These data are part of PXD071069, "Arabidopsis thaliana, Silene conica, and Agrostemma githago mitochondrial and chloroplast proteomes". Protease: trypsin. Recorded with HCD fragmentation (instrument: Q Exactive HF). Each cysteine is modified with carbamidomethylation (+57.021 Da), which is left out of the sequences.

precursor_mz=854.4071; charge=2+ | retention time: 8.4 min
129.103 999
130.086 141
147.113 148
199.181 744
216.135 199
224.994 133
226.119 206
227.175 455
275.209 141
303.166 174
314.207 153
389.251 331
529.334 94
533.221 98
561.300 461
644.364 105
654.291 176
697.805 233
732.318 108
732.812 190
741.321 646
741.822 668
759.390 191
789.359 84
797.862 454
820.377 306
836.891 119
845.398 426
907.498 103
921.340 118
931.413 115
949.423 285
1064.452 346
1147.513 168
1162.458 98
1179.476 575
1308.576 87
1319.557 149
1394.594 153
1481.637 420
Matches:
#1 ILSSKDDEGSDGDNKK, probability 99%
Intensity explained: 91% | Bonds covered: 12 of 15 | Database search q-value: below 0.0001 | Observed mass: 1706.800 Da
Fragment matches:
129.103 999 y1-H2O
130.086 141 y1-NH3
147.113 148 y1
199.181 744 a2
216.135 199 internal-SK
224.994 133 ?
226.119 206 ?
227.175 455 b2
275.209 141 y2
303.166 174 internal-SSK
314.207 153 b3
389.251 331 y3
529.334 94 b5
533.221 98 ?
561.300 461 y5
644.364 105 b6
654.291 176 y12++
697.805 233 y13++
732.318 108 y14-H2O++
732.812 190 y14-NH3++
741.321 646 y14++
741.822 668 y14++ M+1
759.390 191 b7
789.359 84 ?
797.862 454 y15++
820.377 306 y8
836.891 119 ?
845.398 426 prec-H2O++
907.498 103 ?
921.340 118 ?
931.413 115 y9-H2O
949.423 285 y9
1064.452 346 y10
1147.513 168 b11
1162.458 98 y11-NH3
1179.476 575 y11
1308.576 87 ?
1319.557 149 b13
1394.594 153 y13
1481.637 420 y14